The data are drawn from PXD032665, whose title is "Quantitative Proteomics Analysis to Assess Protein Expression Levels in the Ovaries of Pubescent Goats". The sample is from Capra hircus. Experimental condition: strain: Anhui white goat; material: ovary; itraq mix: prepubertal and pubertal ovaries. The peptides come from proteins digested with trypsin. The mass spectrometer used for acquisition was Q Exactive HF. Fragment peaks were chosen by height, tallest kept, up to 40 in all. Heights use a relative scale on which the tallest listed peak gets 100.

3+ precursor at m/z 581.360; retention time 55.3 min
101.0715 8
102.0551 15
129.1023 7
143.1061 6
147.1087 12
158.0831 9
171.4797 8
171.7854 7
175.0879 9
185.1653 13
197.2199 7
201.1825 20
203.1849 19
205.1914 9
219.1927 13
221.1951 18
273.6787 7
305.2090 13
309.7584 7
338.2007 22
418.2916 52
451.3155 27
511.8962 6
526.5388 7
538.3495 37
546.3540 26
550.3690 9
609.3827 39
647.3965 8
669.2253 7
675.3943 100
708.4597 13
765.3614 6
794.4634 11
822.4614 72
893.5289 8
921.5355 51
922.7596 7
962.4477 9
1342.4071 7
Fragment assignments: 451.3155 is y_1, 538.3495 is y_2, 609.3827 is y_3, 708.4597 is y_4, 418.2916 is b_1, 546.3540 is b_2, 675.3943 is b_3, 822.4614 is b_4, 921.5355 is b_5, 647.3965 is a_3, 794.4634 is a_4, 893.5289 is a_5, 101.0715 is immonium Q, 102.0551 is immonium E, 305.2090 is tag ion
Best match: [iTRAQ8plex]-LQEFVLVASK[iTRAQ8plex] - 99%
Mods: an iTRAQ 8-plex tag on the N-terminus and an iTRAQ 8-plex tag on K10; Formula: C67[13C]14H136N18[15N]2O21; Observed mass: 1741.058 Da